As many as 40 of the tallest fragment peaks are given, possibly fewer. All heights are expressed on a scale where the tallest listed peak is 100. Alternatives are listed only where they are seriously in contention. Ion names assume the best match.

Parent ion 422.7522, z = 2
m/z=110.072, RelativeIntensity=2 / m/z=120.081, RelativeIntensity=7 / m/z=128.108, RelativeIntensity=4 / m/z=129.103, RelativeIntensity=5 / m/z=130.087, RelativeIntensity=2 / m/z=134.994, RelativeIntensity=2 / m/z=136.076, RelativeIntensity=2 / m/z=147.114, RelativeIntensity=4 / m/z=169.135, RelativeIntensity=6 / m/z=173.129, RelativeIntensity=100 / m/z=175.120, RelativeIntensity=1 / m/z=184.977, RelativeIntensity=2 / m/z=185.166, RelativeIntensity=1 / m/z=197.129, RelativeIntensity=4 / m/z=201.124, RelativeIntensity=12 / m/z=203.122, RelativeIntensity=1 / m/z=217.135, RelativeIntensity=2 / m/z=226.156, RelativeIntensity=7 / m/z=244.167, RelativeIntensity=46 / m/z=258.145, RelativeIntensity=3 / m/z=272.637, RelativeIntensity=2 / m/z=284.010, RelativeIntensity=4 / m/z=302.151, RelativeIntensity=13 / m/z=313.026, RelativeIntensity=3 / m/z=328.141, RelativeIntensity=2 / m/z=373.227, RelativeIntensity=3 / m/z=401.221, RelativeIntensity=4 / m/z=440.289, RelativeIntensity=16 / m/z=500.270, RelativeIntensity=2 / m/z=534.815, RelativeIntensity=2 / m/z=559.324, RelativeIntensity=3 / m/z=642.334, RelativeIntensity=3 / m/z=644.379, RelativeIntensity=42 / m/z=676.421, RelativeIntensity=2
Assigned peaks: 120.081 is immonium F; 129.103 is y1-H2O+; 130.087 is y1-NH3+; 147.114 is y1+; 169.135 is int. PV-CO; 173.129 is a2+; 197.129 is int. PV; 201.124 is b2+; 226.156 is y2-H2O+; 244.167 is y2+; 258.145 is b3+; 302.151 is int. GFP; 401.221 is int. GFPV; 440.289 is y4+; 644.379 is y6+
Peptide matches:
#1 SIGFPVPK (0.90)
#2 SLGFPVPK (0.10)
The I/L forms fit the peaks equally well.
Error: +5.2 ppm
Bonds covered: 5 of 7
Measured neutral mass: 843.490 Da
Stretches of unproven order: S1-I2, P5-V6

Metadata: The sample comes from Homo sapiens. Which fragmentation method? HCD.